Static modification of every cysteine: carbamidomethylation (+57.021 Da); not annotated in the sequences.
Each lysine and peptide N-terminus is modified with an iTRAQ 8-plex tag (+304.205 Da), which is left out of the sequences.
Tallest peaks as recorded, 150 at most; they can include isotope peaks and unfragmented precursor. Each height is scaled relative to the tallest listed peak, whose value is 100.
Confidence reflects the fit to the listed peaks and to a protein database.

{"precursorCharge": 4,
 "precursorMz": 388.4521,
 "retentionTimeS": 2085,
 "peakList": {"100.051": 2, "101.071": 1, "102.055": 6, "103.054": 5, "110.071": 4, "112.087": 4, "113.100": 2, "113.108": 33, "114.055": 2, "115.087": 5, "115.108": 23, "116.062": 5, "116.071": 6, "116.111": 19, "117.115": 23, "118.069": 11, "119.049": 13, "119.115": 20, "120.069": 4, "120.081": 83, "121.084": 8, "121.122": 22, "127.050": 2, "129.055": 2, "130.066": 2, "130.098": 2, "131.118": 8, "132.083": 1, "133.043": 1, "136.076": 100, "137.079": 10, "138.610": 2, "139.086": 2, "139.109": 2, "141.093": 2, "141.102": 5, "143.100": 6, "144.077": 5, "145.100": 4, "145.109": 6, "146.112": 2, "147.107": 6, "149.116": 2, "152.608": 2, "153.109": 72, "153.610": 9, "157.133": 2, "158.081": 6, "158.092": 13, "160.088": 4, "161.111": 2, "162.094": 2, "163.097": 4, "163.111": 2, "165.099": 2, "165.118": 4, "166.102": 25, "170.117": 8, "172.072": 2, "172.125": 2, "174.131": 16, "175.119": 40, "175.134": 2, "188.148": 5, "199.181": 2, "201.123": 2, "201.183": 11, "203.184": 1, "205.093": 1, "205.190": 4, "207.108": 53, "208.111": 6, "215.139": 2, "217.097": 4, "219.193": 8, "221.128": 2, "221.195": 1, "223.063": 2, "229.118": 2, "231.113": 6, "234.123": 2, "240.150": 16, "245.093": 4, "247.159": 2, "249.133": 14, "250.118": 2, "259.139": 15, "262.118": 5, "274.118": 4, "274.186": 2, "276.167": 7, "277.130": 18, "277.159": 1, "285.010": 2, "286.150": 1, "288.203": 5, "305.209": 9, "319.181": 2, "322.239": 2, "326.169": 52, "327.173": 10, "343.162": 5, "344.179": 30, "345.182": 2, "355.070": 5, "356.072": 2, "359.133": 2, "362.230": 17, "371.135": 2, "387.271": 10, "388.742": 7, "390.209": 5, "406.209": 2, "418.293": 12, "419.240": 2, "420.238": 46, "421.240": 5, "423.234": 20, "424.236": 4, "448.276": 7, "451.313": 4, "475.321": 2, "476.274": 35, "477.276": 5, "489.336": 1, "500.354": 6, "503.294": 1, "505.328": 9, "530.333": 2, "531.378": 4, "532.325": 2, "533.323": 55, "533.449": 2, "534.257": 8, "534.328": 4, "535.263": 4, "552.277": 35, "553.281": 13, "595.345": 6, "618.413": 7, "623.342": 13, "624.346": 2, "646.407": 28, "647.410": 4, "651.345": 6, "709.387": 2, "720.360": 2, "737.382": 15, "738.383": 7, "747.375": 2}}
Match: GNFNYVEFTR
Est. probability: 99%
Modified residues: only the fixed ones
Share of listed intensity explained: 38%
Bond coverage: 9 of 9
Order not shown by the fragments: none
Fragment assignments: 102.06 -> imm. E | 112.09 -> imm. R-NH3 | 113.11 -> reporter | 115.11 -> reporter | 116.11 -> reporter | 117.12 -> reporter | 119.12 -> reporter | 121.12 -> reporter | 136.08 -> imm. Y | 137.08 -> imm. Y iso1 | 158.09 -> y1-NH3 | 175.12 -> y1 | 259.14 -> y2-NH3 | 276.17 -> y2 | 305.21 -> tag ion | 362.23 -> b1 | 406.21 -> y3-NH3 | 423.23 -> y3 | 424.24 -> y3 iso1 | 448.28 -> a2 | 476.27 -> b2 | 477.28 -> b2 iso1 | 534.26 -> y4-H2O | 535.26 -> y4-H2O iso1 | 552.28 -> y4 | 553.28 -> y4 iso1 | 595.35 -> a3 | 623.34 -> b3 | 624.35 -> b3 iso1 | 651.35 -> y5 | 709.39 -> a4 | 720.36 -> b4-NH3 | 737.38 -> b4 | 738.38 -> b4 iso1

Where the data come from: The protease here was trypsin. Tandem mass spectra were obtained on Q Exactive.